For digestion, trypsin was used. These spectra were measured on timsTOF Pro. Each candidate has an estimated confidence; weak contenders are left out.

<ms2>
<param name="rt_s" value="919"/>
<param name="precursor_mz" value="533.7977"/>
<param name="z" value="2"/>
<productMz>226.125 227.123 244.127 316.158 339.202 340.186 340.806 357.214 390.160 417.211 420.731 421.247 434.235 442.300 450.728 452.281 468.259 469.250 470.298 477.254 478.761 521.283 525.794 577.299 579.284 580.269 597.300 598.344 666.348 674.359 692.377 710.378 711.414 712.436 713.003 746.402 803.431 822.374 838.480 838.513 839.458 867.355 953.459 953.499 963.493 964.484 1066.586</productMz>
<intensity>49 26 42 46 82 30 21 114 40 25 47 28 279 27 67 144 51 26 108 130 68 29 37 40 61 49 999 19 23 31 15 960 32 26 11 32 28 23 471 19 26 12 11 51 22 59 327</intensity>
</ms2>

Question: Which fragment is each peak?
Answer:
| m/z | ion |
|---|---|
| 244.13 | internal DK |
| 316.16 | y3-NH3 |
| 339.20 | b3-H2O |
| 340.19 | b3-NH3 |
| 357.21 | b3 |
| 417.21 | y4-NH3 |
| 434.24 | y4 |
| 442.30 | a4 |
| 452.28 | b4-H2O |
| 468.26 | y8-H2O++ |
| 470.30 | b4 |
| 477.25 | y8++ |
| 579.28 | y5-H2O |
| 580.27 | y5-NH3 |
| 597.30 | y5 |
| 692.38 | y6-H2O |
| 710.38 | y6 |
| 803.43 | b7-H2O |
| 838.48 | y7 |
| 953.50 | y8 |
| 1066.59 | parent |

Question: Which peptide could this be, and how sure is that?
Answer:
- LDKIYTSAR | 0.99

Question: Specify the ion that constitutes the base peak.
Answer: m/z 597.300 = y5; the last 5 residues (YTSAR), charge 1+.

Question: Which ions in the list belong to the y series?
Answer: y4, y5, y6, y7 and y8.

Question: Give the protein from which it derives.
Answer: Methyl-accepting chemotaxis protein (CCNA_00348, A0A0H3C535), residues 121 to 129.